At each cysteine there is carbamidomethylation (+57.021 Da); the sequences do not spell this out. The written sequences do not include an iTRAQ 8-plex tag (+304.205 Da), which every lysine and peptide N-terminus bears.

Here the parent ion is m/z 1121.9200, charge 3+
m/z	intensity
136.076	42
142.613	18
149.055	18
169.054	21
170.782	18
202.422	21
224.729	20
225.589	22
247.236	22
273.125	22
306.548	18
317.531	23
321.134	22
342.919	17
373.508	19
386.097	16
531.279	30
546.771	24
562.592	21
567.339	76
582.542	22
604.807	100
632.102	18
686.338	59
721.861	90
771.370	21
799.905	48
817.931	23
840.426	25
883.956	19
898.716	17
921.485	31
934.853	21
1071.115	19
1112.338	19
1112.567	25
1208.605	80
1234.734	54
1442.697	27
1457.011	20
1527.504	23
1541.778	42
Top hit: YVPDAASAEYAVGAIEAM(ox)LPAILQAANPAR
Confidence: low
Precursor neutral mass: 3362.738 Da
Annotated peaks:
136.076	42	Y immonium
142.613	18	none
149.055	18	none
169.054	21	none
170.782	18	none
202.422	21	none
224.729	20	none
225.589	22	none
247.236	22	none
273.125	22	none
306.548	18	none
317.531	23	none
321.134	22	none
342.919	17	none
373.508	19	none
386.097	16	none
531.279	30	none
546.771	24	none
562.592	21	none
567.339	76	b2
582.542	22	none
604.807	100	none
632.102	18	none
686.338	59	none
721.861	90	none
771.370	21	none
799.905	48	none
817.931	23	none
840.426	25	none
883.956	19	none
898.716	17	none
921.485	31	b6
934.853	21	none
1071.115	19	none
1112.338	19	none
1112.567	25	none
1208.605	80	b9
1234.734	54	y12
1442.697	27	b11
1457.011	20	none
1527.504	23	none
1541.778	42	b12

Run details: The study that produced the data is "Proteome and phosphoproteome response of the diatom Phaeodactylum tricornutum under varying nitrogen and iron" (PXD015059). Species of origin: Phaeodactylum tricornutum. Conditions of this sample: material: cells. The peptides result from digestion with trypsin. Mass spectrometer: LTQ Orbitrap Velos.